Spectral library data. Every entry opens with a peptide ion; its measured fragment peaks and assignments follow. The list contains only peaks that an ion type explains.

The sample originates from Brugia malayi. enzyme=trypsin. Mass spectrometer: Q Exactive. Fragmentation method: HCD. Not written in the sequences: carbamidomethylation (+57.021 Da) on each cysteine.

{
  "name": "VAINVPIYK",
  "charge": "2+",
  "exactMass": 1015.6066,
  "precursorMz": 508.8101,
  "peaks": [[129.102, 49, "y1-H2O"], [130.086, 26, "y1-NH3"], [136.076, 33, "Imm-Y"], [143.118, 78, "a2"], [147.113, 43, "y1"], [157.133, 33, "AI-CO internal"], [171.113, 59, "b2"], [183.149, 55, "PI-CO internal"], [185.128, 15, "AI internal"], [186.124, 19, "NV-CO internal"], [197.128, 12, "VP internal"], [211.144, 43, "PI internal"], [214.118, 12, "NV internal"], [228.134, 35, "IN internal"], [292.165, 12, "y2-H2O"], [299.171, 15, "AIN internal"], [310.175, 76, "y2"], [327.202, 8, "INV internal"], [374.207, 17, "PIY internal"], [398.239, 9, "b4"], [424.258, 9, "INVP internal"], [520.312, 100, "y4"], [619.380, 21, "y5"], [733.423, 58, "y6"], [846.508, 55, "y7"], [917.544, 24, "y8"]]
}
ID confidence: secure